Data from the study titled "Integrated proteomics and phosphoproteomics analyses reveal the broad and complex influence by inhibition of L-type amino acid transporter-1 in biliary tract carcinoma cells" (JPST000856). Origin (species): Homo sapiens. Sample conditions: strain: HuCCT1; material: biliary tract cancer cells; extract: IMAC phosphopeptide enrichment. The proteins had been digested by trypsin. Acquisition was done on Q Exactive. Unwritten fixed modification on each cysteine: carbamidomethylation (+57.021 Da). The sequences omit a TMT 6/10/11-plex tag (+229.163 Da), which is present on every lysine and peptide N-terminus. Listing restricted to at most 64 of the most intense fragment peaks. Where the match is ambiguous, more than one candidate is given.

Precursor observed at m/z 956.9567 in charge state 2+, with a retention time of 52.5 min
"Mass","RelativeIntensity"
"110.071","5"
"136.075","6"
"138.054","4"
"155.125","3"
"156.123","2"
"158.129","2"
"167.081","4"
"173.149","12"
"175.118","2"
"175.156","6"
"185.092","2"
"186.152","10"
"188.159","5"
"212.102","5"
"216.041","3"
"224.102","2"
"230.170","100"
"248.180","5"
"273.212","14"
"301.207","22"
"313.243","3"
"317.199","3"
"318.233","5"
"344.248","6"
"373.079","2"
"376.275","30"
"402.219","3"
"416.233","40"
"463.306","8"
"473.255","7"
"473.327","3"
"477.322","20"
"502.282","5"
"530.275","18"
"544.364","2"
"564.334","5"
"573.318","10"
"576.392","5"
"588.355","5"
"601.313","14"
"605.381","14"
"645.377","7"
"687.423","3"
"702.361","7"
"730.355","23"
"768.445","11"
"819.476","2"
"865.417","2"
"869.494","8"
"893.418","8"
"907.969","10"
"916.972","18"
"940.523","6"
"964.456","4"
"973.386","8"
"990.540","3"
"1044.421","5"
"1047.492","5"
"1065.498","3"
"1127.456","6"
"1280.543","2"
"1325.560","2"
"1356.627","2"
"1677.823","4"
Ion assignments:
376.275 y1
477.322 y2
605.381 y3
768.445 y4
869.494 y5
940.523 y6
301.207 b1
416.233 b2
473.255 b3
530.275 b4
601.313 b5
730.355 b6
973.386 b7
1044.421 b8
588.355 y3-NH3
1127.456 b9-H2O
273.212 a1
502.282 a4
573.318 a5
702.361 a6
907.969 prec-H3PO4 2+
373.079 internal EY(+79.97)
136.075 imm. Y
216.041 imm. Y(ph)
230.170 cleaved tag
First choice: ADGGAEY(+79.97)ATYQTK, probability 99%
Modified residues: phosphorylation on Y7
Explained intensity: 69%
Backbone bonds with an ion: 12 of 12
Observed mass: 1911.899 Da